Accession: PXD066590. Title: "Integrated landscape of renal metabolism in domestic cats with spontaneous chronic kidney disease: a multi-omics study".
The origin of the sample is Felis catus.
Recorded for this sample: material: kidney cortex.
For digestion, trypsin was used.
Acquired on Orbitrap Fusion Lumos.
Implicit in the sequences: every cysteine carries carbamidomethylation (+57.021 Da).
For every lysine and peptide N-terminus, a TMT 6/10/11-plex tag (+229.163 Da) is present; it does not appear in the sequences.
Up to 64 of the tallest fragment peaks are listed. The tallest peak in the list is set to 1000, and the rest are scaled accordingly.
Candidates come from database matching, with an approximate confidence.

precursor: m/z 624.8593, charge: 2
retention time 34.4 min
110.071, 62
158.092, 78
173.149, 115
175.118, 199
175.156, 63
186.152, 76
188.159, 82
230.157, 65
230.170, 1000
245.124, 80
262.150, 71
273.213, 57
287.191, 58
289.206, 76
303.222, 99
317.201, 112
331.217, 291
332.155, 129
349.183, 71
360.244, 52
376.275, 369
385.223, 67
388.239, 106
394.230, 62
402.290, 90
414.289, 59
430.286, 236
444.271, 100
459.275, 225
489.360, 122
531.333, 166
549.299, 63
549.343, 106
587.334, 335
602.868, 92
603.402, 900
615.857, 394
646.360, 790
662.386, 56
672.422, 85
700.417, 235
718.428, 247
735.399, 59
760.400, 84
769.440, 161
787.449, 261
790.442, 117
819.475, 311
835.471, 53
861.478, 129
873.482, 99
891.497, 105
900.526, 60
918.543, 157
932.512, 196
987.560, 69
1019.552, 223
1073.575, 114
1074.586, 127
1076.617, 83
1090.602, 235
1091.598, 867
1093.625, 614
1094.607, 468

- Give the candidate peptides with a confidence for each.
  SAAQLSLSSR (0.99)

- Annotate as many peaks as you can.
  230.17 is cleaved tag | 615.86 is precursor-H2O++ | 587.33 is b4 | 787.45 is b6 | 700.42 is b5 | 459.28 is b3 | 175.12 is y1 | 932.51 is y9 | 769.44 is b6-H2O | 332.16 is y3-NH3 | 861.48 is y8 | 1074.59 is b9 | 790.44 is y7 | 317.20 is b1 | 388.24 is b2 | 672.42 is a5 | 245.12 is y2-NH3 | 158.09 is y1-NH3 | 289.21 is a1 | 349.18 is y3 | 262.15 is y2 | 987.56 is b8 | 549.30 is y5 | 900.53 is b7 | 662.39 is y6 | 360.24 is a2

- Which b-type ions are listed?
  b1, b2, b3, b4, b5, b6, b7, b8 and b9.

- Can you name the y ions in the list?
  y1, y2, y3, y5, y6, y7, y8 and y9.

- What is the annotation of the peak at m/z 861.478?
  Ion: y8. m/z: 861.478. Corresponds to the last 8 residues (AQLSLSSR), charge 1+.

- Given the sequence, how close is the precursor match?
  The computed m/z is 624.8591; the error is therefore +0.3 ppm.